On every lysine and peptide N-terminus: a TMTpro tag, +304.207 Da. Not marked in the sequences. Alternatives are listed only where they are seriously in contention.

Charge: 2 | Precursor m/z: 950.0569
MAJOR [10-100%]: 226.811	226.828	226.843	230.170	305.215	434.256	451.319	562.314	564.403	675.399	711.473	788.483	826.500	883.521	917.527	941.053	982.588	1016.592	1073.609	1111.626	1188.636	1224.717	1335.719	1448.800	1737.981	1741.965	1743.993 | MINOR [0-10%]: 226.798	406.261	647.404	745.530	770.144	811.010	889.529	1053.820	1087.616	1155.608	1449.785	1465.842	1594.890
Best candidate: EQLLEVGDFLK (confidence 0.99)
PTMs: only the fixed ones; Chemical formula: C75[13C]14H145N15[15N]4O25; Calculated mass: 1898.1010 Da; Backbone bonds with an ion: 10 of 10; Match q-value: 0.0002; Neutral mass: 1898.099 Da; Stretches of unproven order: none
Peak assignments: 917.527 = b5+, 675.399 = b3+, 451.319 = y1+, 883.521 = y5+, 711.473 = y3+, 562.314 = b2+, 434.256 = b1+, 788.483 = b4+, 1111.626 = y7+, 1016.592 = b6+, 982.588 = y6+, 1188.636 = b8+, 941.053 = precursor-H2O++, 564.403 = y2+, 1224.717 = y8+, 1448.800 = b10+, 305.215 = intact tag, 826.500 = y4+, 1335.719 = b9+, 1073.609 = b7+, 889.529 = a5+, 1465.842 = y10+, 406.261 = a1+, 647.404 = a3+

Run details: Enzyme used for proteolysis: trypsin. The instrument was Orbitrap Fusion Lumos.